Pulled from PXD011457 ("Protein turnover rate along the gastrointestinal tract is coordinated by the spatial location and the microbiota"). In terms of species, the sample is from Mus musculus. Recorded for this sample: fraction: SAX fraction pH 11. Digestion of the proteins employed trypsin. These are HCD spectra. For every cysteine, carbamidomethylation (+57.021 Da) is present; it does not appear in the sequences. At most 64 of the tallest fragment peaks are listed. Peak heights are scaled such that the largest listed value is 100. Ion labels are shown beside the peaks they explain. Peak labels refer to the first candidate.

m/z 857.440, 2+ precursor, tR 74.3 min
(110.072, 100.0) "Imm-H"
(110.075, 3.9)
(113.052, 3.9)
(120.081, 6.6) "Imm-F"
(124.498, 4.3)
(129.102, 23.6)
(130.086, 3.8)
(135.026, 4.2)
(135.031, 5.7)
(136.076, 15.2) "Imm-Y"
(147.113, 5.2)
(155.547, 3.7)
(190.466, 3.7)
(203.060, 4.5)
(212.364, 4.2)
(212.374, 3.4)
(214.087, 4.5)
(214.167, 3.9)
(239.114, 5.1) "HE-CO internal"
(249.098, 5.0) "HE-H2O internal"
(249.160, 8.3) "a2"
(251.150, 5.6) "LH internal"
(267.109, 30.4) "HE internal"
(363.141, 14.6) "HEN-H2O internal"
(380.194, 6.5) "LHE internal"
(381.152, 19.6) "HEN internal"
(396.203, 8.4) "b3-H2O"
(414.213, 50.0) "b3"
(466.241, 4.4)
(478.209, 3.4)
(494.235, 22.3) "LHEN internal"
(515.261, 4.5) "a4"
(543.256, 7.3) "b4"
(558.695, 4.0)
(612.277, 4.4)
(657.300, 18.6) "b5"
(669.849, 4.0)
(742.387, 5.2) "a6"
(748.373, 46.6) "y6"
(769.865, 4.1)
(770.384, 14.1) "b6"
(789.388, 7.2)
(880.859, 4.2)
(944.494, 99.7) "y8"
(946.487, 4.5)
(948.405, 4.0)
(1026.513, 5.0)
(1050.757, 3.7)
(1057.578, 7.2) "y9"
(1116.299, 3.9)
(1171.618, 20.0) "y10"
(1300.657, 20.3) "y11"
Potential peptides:
  YLHENLPVPQRNFS: probable
Chemical formula: C78H116N22O22 | Intensity explained: 80% | Bond coverage: 5 of 13 | From protein: Delta-1-pyrroline-5-carboxylate synthase (Aldh18a1, Q9Z110) | Protein's organism: Mus musculus | Precursor neutral mass: 1712.865 Da | Stretches of unproven order: Y1-H3, P7-V8, P9-S14